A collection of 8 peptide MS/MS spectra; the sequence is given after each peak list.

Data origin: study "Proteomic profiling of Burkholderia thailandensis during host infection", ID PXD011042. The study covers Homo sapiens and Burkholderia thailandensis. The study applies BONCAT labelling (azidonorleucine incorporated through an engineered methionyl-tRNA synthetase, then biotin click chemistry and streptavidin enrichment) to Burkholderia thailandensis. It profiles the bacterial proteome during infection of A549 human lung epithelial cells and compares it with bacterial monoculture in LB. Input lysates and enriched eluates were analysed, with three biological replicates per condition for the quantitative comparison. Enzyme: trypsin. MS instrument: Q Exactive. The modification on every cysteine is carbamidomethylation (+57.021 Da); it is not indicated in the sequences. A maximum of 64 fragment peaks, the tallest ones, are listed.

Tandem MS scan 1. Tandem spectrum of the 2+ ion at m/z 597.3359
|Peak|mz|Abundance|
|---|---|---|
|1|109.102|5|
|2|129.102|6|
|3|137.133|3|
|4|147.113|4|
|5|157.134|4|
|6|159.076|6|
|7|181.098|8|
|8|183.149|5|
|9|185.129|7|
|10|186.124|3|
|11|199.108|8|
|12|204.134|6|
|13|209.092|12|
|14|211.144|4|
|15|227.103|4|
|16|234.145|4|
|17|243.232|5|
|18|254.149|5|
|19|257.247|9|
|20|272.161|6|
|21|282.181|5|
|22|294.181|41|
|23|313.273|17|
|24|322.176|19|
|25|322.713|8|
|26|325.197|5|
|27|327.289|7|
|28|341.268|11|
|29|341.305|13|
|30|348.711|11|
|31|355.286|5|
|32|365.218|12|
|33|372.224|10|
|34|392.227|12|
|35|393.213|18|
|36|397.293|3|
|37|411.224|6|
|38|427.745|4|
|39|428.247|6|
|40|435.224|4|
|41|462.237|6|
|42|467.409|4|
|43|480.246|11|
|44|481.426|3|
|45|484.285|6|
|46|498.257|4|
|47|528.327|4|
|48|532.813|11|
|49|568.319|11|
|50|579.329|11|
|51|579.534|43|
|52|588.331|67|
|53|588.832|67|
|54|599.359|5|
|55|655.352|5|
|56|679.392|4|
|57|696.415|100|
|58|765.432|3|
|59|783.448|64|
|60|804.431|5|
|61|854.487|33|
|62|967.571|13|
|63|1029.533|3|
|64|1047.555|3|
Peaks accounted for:
y1 147.113
y2 204.134
y4 372.224
y5 528.327
y6 599.359
y7 696.415
y7++ 348.711
y8 783.448
y8++ 392.227
y9 854.487
y9++ 427.745
y10 967.571
y10++ 484.285
y11++ 532.813
b2 227.103
b4 411.224
b5 498.257
b11 1047.555
y1-H2O 129.102
y2-H2O 186.124
y7-NH3 679.392
y8-H2O 765.432
b2-H2O 209.092
b3-H2O 322.176
b4-H2O 393.213
b5-H2O 480.246
b8-H2O 804.431
a2 199.108
parent-H2O++ 588.331
int LA-CO 157.134
int AS 159.076
int PL-CO 183.149
int LA 185.129
int PL 211.144
int LAS-H2O 254.149
int LAS 272.161
int PLA 282.181
int PAR 325.197
parent-H2O++ isotope 588.832
Peptide: EPLASPARPAGK (secure)
Formula: C52H88N16O16 | Error: +0.7 ppm

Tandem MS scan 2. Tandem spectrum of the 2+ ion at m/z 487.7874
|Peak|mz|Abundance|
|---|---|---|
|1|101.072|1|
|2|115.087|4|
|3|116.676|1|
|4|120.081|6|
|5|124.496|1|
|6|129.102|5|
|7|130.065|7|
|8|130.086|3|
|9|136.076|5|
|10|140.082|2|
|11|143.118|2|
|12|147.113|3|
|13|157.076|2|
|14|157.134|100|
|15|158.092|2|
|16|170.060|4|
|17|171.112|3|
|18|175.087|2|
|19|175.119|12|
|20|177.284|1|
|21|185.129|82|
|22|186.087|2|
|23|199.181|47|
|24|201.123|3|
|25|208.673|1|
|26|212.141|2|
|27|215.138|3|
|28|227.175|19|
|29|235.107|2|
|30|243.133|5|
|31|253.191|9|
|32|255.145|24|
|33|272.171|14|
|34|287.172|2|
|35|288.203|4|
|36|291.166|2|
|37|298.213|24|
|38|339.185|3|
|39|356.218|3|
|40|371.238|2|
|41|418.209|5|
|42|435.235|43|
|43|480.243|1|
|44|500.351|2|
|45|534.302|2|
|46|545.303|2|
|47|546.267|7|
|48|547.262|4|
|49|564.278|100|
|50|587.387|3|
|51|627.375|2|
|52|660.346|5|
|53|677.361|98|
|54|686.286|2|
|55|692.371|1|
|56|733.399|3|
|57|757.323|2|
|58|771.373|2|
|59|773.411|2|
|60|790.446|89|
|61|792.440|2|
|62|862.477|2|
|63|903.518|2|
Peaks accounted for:
y1 175.119
y2 272.171
y3 435.235
y4 564.278
y5 677.361
y5++ 339.185
y6 790.446
b2 185.129
b3 298.213
y1-NH3 158.092
y2-NH3 255.145
y3-NH3 418.209
y4-H2O 546.267
a2 157.134
int LL-CO 199.181
int IE-CO 215.138
int LL 227.175
int IE 243.133
int LIE 356.218
imm Y 136.076
Peptide: ALLIEYPR (secure)
Formula: C46H75N11O12 | Error: +0.6 ppm

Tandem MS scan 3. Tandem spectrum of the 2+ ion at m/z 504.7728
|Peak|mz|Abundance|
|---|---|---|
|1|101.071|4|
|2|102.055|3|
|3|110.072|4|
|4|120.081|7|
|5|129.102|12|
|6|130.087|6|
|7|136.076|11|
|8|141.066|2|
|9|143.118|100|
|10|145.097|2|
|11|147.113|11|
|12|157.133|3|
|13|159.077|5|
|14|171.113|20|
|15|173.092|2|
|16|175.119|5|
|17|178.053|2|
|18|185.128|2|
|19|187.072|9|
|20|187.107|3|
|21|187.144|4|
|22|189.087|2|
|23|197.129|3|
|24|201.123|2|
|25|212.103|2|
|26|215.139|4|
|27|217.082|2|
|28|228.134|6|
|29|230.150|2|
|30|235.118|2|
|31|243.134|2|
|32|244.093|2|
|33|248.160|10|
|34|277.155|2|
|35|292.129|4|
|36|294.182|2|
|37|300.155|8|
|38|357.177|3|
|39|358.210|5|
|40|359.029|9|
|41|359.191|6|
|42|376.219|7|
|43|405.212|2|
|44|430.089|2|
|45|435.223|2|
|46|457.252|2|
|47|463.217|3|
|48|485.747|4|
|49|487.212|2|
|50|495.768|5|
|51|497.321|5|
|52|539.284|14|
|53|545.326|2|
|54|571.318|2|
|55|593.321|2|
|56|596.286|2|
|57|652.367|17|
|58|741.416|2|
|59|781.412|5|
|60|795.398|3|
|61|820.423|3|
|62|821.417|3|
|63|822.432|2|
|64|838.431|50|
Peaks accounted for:
y1 147.113
y2 248.160
y3 376.219
y4 539.284
y5 652.367
y6 781.412
y7 838.431
b2 171.113
b3 228.134
b4 357.177
y1-H2O 129.102
y1-NH3 130.087
y2-H2O 230.150
y3-H2O 358.210
y3-NH3 359.191
y7-H2O 820.423
a2 143.118
parent-H2O++ 495.768
int GE-CO 159.077
int GE 187.072
int EL-CO 215.139
int EL 243.134
int LY 277.155
int YQ 292.129
int IGE 300.155
int LYQ 405.212
int GELY 463.217
imm Q 101.071
imm E 102.055
imm Y 136.076
Peptide: GIGELYQTK (secure)
Formula: C45H73N11O15 | Error: +2.3 ppm

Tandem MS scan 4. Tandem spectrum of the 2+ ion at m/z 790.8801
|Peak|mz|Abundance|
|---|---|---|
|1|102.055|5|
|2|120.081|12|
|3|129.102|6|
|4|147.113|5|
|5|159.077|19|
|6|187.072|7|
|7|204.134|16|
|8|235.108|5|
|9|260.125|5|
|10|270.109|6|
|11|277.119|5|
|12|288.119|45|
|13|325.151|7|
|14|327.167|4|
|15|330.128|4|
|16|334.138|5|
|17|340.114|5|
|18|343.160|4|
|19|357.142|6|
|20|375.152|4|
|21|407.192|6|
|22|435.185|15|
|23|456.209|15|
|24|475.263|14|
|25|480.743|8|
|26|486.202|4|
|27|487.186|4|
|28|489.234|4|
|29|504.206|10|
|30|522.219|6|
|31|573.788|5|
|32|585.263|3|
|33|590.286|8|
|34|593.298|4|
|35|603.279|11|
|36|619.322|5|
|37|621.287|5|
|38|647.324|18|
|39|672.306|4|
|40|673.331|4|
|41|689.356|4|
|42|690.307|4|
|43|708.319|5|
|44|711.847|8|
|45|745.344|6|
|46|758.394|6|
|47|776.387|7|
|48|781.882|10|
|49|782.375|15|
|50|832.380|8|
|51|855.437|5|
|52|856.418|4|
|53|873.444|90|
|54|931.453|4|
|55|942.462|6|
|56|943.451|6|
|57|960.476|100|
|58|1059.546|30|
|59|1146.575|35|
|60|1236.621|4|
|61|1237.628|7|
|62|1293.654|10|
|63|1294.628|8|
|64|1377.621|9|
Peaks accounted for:
y1 147.113
y2 204.134
y4 475.263
y5 590.286
y6 689.356
y7 776.387
y8 873.444
y9 960.476
y9++ 480.743
y10 1059.546
y11 1146.575
y11++ 573.788
y12 1293.654
y12++ 647.324
y13++ 711.847
b2 159.077
b3 288.119
b4 435.185
b5 522.219
b6 621.287
b7 708.319
b13 1377.621
y1-H2O 129.102
y8-H2O 855.437
y8-NH3 856.418
y9-H2O 942.462
y9-NH3 943.451
b3-H2O 270.109
b5-H2O 504.206
b6-H2O 603.279
b7-H2O 690.307
a3 260.125
a4 407.192
parent-H2O++ 781.882
parent-NH3++ 782.375
int GE 187.072
int FS 235.108
int EF 277.119
int GEF 334.138
imm E 102.055
imm F 120.081
Peptide: TGEFSVSPSVDRDGK (secure)
Formula: C66H105N19O26 | Error: -1.4 ppm

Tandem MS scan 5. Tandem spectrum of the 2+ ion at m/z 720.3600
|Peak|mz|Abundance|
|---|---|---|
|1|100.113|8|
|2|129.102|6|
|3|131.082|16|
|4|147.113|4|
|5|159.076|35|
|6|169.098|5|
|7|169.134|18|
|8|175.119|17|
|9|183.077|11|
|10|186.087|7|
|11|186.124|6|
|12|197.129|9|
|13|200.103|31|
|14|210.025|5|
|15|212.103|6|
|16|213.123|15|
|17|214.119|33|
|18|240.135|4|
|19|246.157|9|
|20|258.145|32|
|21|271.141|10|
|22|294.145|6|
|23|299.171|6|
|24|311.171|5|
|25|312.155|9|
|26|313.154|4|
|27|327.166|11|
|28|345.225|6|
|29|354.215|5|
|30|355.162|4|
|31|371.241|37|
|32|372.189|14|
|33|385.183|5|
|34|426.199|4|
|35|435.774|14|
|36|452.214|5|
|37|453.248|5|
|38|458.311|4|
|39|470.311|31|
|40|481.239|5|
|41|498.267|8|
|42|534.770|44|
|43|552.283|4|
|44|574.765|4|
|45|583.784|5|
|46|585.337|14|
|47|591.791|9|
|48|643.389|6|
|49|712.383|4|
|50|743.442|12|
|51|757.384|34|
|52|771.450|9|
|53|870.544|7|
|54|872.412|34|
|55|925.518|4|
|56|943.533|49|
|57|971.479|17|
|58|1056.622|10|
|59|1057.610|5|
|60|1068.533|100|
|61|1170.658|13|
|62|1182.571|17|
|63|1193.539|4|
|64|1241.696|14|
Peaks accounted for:
y1 175.119
y3 371.241
y4 470.311
y5 585.337
y7 757.384
y8 872.412
y9 971.479
y10 1068.533
y10++ 534.770
y11 1182.571
y11++ 591.791
b2 159.076
b3 258.145
b4 372.189
y3-NH3 354.215
b3-H2O 240.135
b4-NH3 355.162
b5-NH3 452.214
a2 131.082
int PV-CO 169.134
int VN-CO 186.124
int PV 197.129
int NP 212.103
int VN 214.119
int VNP 311.171
int PVD 312.155
int NPVD 426.199
Peptide: SAVNPVDGDDVPVR (secure)
Formula: C60H98N18O23 | Error: +0.2 ppm

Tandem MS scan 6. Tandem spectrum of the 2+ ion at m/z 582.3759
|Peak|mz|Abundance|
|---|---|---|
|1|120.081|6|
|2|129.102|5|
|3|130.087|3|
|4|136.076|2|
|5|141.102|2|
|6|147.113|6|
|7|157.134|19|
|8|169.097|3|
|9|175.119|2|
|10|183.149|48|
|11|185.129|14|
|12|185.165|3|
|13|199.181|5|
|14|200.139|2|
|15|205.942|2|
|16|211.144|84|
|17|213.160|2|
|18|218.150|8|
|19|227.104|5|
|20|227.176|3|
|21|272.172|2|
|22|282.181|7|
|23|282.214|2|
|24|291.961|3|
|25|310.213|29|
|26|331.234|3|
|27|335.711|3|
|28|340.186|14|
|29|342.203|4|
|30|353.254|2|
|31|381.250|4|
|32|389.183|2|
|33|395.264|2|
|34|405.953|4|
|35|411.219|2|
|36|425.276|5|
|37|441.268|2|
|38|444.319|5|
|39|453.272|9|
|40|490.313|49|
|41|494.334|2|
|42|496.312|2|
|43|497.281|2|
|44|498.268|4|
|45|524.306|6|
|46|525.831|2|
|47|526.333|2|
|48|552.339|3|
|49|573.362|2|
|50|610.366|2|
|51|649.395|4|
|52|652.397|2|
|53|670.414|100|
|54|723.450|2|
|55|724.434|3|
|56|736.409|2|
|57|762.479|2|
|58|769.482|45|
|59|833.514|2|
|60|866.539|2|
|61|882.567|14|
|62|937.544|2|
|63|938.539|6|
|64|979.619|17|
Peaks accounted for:
y1 147.113
y2 218.150
y3 331.234
y4 444.319
y5 573.362
y6 670.414
y6++ 335.711
y7 769.482
y8 882.567
y9 979.619
y9++ 490.313
y10++ 525.831
b2 185.129
b3 282.181
b4 395.264
b5 494.334
b8 833.514
y1-H2O 129.102
y1-NH3 130.087
y2-H2O 200.139
y6-H2O 652.397
a2 157.134
int AP-CO 141.102
int AP 169.097
int PL-CO 183.149
int LV-CO 185.165
int LI-CO 199.181
int PL 211.144
int LV 213.160
int PE 227.104
int LI 227.176
int PLV 310.213
int PEL 340.186
int APLV 381.250
int PELI 453.272
int PELIA 524.306
int PLVPEL 649.395
y10++ isotope 526.333
Peptide: IAPLVPELIAK (secure)
Formula: C56H98N12O14 | Error: +4.0 ppm

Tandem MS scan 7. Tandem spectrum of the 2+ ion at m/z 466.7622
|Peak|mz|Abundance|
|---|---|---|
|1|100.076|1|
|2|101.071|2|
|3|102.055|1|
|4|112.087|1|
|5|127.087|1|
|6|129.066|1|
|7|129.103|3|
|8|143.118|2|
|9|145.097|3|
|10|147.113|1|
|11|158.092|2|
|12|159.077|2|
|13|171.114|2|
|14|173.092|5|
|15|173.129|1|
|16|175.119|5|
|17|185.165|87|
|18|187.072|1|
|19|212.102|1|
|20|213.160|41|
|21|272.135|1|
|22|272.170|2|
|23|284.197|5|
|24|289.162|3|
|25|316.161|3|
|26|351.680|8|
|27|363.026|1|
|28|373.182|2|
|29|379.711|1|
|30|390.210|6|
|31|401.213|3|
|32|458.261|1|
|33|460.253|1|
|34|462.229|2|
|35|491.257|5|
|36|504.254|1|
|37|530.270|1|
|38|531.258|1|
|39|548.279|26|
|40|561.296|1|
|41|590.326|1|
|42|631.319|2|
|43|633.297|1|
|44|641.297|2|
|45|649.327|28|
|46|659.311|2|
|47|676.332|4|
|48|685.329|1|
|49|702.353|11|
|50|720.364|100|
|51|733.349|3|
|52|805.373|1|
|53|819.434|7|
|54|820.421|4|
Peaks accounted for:
y1 175.119
y3 289.162
y4 390.210
y5 491.257
y6 548.279
y7 649.327
y8 720.364
y9 819.434
b2 213.160
b3 284.197
y1-NH3 158.092
y3-NH3 272.135
y4-NH3 373.182
y6-H2O 530.270
y6-NH3 531.258
y7-H2O 631.319
y7-H2O++ 316.161
y8-H2O 702.353
y8-H2O++ 351.680
y9-H2O++ 401.213
a2 185.165
int VA-CO 143.118
int AT-CO 145.097
int TG 159.077
int VA 171.114
int AT 173.092
imm R-NH3 112.087
Peptide: LVATGTTGGR (secure)
Formula: C38H69N13O14 | Error: +1.2 ppm

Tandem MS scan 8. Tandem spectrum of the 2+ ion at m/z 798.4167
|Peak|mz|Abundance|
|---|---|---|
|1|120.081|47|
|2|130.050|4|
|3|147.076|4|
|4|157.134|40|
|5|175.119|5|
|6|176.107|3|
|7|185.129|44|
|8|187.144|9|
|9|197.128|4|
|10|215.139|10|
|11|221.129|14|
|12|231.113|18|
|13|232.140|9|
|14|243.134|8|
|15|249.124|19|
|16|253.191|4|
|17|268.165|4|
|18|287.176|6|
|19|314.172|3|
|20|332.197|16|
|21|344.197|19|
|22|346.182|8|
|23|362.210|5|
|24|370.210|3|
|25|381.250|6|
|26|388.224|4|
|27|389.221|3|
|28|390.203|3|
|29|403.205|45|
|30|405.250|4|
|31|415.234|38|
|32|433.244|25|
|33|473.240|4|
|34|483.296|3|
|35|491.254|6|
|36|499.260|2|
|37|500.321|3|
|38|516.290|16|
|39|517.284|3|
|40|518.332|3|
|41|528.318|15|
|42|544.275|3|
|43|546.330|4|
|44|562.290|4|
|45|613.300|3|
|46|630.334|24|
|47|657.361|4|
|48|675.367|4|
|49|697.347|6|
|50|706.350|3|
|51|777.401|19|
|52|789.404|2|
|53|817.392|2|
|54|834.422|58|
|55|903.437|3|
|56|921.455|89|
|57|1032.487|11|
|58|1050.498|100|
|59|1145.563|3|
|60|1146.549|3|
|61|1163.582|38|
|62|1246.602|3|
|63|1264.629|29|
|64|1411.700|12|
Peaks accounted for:
y1 175.119
y2 232.140
y3 346.182
y4 403.205
y5 516.290
y6 630.334
y7 777.401
y8 834.422
y9 921.455
y10 1050.498
y11 1163.582
y12 1264.629
y13 1411.700
y13++ 706.350
b2 185.129
b3 332.197
b4 433.244
b5 546.330
b6 675.367
y5-NH3 499.260
y6-NH3 613.300
y8-NH3 817.392
y9-H2O 903.437
y10-H2O 1032.487
y11-H2O 1145.563
y11-NH3 1146.549
y13-H2O++ 697.347
b4-H2O 415.234
b5-H2O 528.318
b6-H2O 657.361
a2 157.134
a4 405.250
a5 518.332
parent-H2O++ 789.404
int TL-CO 187.144
int TL-H2O 197.128
int TL 215.139
int FT-CO 221.129
int FT-H2O 231.113
int LE 243.134
int FT 249.124
int IFT-H2O 344.197
int IFT 362.210
int FTLE 491.254
imm F 120.081
Peptide: AIFTLESGFNIGNGR (secure)
Formula: C71H110N20O22 | Error: +5.3 ppm